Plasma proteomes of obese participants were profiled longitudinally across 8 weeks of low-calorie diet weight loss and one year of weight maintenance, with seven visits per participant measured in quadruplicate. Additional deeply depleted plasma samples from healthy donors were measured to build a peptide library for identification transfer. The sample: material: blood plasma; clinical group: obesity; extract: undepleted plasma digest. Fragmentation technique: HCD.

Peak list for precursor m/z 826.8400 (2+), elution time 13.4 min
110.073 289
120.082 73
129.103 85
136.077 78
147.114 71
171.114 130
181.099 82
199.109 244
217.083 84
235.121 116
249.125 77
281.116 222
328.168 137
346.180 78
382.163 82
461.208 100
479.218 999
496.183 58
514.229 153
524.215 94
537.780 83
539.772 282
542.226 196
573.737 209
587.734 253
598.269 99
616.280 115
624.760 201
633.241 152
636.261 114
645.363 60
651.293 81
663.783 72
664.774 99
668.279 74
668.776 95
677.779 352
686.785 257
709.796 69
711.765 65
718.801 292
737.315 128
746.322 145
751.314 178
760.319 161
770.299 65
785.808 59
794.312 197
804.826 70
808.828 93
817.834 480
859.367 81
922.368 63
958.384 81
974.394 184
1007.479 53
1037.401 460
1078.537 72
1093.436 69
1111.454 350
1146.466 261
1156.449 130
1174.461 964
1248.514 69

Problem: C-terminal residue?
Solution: Asparagine, i.e. N.

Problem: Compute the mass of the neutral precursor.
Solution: Subtract 1.00728 from the m/z and multiply the result by 2: 1651.665 Da.

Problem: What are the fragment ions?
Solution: 110.073 = Imm-H; 120.082 = Imm-F; 171.114 = int. PT-28; 181.099 = int. PT-18; 199.109 = int. PT; 217.083 = b2; 235.121 = int. HP; 249.125 = int. TF; 281.116 = y2; 328.168 = int. PTF-18; 346.180 = int. PTF; 382.163 = y3; 461.208 = y4-18; 479.218 = y4; 496.183 = int. HDQD; 514.229 = a5; 524.215 = b5-18; 542.226 = b5; 587.734 = b10^2; 598.269 = y5-18; 616.280 = y5; 624.760 = y10^2; 636.261 = b11^2; 668.279 = y11^2; 668.776 = y11^2 13C; 677.779 = b12-18^2; 686.785 = b12^2; 709.796 = y12-18^2; 718.801 = y12^2; 751.314 = b13-18^2; 760.319 = b13^2; 794.312 = b7; 817.834 = precursor-18^2; 859.367 = y7; 922.368 = b8; 974.394 = y8; 1037.401 = b9; 1093.436 = y9-18; 1111.454 = y9; 1146.466 = a10; 1156.449 = b10-18; 1174.461 = b10; 1248.514 = y10

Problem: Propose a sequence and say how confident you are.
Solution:
1) TDTSHHDQDHPTFN(+0.98) [almost certain]

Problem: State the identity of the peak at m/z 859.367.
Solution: The peak at m/z 859.367 is assigned to y7, which represents the last 7 residues (QDHPTFN), charge 1+.

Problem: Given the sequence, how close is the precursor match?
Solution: The calculated m/z is 826.8322, so the error is +9.4 ppm.